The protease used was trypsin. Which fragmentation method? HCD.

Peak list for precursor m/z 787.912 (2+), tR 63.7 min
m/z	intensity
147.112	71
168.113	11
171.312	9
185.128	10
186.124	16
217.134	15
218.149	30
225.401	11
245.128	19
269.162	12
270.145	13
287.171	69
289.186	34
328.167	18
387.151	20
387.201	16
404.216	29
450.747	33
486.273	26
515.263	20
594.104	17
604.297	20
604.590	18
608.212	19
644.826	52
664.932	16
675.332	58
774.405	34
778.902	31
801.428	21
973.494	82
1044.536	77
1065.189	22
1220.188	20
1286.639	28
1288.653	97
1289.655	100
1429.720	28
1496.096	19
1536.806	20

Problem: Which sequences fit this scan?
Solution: KGTPFAAQVAAEDAAK - 0.99

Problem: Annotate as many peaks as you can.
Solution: y1 at 147.112, b2-H2O at 168.113, b2 at 186.124, internal PF-CO at 217.134, y2 at 218.149, internal PF at 245.128, b3-H2O at 269.162, b3-NH3 at 270.145, b3 at 287.171, y3 at 289.186, internal AAED at 387.151, internal PFAA at 387.201, y4 at 404.216, b9 2+ at 450.747, b10 2+ at 486.273, internal PFAAQ at 515.263, y6 at 604.297, y13 2+ at 644.826, y7 at 675.332, y8 at 774.405, precursor-H2O 2+ at 778.902, b8 at 801.428, y10 at 973.494, y11 at 1044.536, b13 at 1286.639, y13 at 1288.653, y13 M+1 at 1289.655, y15-NH3 at 1429.720

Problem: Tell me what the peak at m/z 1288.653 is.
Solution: m/z 1288.653 is assigned as y13, that is, the last 13 residues (PFAAQVAAEDAAK), charge 1+.

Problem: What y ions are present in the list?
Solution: y1, y2, y3, y4, y6, y7, y8, y10, y11 and y13.